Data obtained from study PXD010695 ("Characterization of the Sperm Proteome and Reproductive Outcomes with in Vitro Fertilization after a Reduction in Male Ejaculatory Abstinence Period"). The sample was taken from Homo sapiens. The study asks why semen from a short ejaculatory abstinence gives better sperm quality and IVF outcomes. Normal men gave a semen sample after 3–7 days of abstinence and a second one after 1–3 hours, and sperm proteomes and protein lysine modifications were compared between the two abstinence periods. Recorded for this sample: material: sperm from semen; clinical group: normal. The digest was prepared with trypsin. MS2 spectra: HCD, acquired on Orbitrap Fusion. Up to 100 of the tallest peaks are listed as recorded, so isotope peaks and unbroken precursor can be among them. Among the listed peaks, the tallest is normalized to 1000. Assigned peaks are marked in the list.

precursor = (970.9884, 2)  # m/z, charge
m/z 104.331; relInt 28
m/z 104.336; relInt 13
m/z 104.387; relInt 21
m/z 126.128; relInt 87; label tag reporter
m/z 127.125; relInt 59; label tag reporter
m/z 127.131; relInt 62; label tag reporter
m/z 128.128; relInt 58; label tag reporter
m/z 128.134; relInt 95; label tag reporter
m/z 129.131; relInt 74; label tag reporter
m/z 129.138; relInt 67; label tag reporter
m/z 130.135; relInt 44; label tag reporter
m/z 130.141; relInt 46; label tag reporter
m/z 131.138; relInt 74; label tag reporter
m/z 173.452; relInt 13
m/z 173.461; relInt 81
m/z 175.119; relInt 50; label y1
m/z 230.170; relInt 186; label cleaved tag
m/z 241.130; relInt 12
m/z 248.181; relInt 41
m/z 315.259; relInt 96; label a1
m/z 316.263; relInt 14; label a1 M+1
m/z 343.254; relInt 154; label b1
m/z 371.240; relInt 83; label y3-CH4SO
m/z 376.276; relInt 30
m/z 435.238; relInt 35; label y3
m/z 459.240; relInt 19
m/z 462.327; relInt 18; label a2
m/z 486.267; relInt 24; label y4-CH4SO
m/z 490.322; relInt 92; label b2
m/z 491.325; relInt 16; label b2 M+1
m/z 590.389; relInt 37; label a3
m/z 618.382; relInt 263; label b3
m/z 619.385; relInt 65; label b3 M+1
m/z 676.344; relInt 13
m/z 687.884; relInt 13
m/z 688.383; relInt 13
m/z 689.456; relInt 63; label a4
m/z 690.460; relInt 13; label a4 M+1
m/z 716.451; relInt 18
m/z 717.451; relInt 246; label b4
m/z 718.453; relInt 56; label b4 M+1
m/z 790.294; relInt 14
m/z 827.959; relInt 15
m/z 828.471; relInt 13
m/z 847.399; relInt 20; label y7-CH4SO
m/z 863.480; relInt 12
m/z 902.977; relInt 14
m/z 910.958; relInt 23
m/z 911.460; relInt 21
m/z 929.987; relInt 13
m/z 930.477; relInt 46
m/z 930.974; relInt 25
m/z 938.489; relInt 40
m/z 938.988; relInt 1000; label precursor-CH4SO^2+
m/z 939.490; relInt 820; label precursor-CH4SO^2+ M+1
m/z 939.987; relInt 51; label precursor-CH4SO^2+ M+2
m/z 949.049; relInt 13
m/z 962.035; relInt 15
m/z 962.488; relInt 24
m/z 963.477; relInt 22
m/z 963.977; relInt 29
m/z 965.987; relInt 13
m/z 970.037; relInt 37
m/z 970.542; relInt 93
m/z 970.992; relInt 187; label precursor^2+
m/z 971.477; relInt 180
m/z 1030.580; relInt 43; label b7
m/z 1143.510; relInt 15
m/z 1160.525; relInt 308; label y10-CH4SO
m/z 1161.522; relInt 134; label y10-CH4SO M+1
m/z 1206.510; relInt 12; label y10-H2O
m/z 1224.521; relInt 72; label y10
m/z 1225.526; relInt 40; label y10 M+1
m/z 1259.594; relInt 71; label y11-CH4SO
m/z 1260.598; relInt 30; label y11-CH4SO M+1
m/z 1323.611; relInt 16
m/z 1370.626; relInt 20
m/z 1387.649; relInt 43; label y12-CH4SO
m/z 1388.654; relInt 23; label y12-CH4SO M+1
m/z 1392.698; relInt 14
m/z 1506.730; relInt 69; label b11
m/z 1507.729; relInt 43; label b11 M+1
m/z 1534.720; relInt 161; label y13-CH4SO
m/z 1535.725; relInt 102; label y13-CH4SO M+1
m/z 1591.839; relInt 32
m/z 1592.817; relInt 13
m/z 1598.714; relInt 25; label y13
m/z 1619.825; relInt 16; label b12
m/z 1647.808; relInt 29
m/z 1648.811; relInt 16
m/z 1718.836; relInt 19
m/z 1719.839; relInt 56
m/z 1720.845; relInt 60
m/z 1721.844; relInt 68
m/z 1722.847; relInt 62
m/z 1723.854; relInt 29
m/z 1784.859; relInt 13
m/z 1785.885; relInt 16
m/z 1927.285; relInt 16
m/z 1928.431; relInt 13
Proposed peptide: (+229.16)-IFQVPSEMTEDIM(+15.99)R
Certainty: 99%
Precursor error: +1.9 ppm | Matched intensity: 79% | Cleavages seen: 8 of 13 | From protein: Spermatogenesis-associated protein 19, mitochondrial (SPATA19, Q7Z5L4) | Location: 124-137 | Organism: Homo sapiens | Measured neutral mass: 1939.962 Da | Order not shown by the fragments: P5-E7, M8-D11